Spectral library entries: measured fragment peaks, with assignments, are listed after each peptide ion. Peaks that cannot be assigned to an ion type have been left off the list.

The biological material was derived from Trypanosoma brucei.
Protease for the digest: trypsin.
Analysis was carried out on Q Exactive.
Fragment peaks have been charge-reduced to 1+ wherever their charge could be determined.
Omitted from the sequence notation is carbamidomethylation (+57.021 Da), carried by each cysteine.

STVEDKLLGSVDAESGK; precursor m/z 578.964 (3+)
(1447.726, 231) "y14"
(1429.716, 154) "y14-H2O"
(1075.558, 120) "y11"
(962.481, 651) "y10"
(849.394, 1000) "y9"
(831.377, 416) "y9-H2O"
(792.369, 212) "y8"
(773.903, 217) "y15++"
(773.409, 182) "b7"
(705.335, 217) "y7"
(659.846, 67) "y13++"
(606.271, 660) "y6"
(491.248, 285) "y5"
(486.256, 74) "internal-EDKL"
(472.237, 101) "internal-VEDK"
(420.208, 143) "y4"
(344.145, 73) "internal-VED"
(291.166, 311) "y3"
(270.145, 249) "b3-H2O"
(244.130, 134) "internal-GSV"
(226.119, 160) "internal-GSV-H2O"
(204.135, 293) "y2"
(189.087, 379) "b2"
(186.124, 58) "y2-H2O"
(171.077, 165) "b2-H2O"
(161.092, 487) "a2"
(147.113, 338) "y1"
(130.087, 186) "y1-NH3"
(129.103, 843) "y1-H2O"
(102.056, 163) "E immonium"
Probability: 0.99

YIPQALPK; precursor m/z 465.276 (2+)
(653.399, 1000) "y6"
(636.372, 46) "y6-NH3"
(556.347, 56) "y5"
(507.293, 22) "internal-PQALP"
(428.287, 73) "y4"
(410.240, 342) "internal-IPQA"
(357.250, 32) "y3"
(313.189, 18) "internal-QAL"
(297.156, 341) "internal-PQA"
(277.155, 61) "b2"
(249.160, 620) "a2"
(244.166, 150) "y2"
(226.154, 33) "y2-H2O"
(226.119, 129) "internal-PQ"
(198.124, 15) "internal-PQ-CO"
(147.113, 48) "y1"
(136.076, 575) "Y immonium"
(130.087, 28) "y1-NH3"
(129.103, 88) "y1-H2O"
(101.072, 10) "Q immonium"
Probability: 0.99

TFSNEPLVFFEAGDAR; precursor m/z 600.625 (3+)
(912.418, 74) "y8"
(789.384, 35) "b7"
(767.372, 30) "y14-H2O++"
(765.349, 210) "y7"
(618.283, 201) "y6"
(579.247, 29) "b5"
(489.241, 148) "y5"
(418.212, 40) "y4"
(277.120, 53) "internal-FE"
(246.157, 382) "y2"
(221.128, 153) "a2"
(211.144, 71) "internal-PL"
(183.149, 28) "internal-PL-CO"
(175.119, 147) "y1"
(120.081, 1000) "F immonium"
Probability: 0.99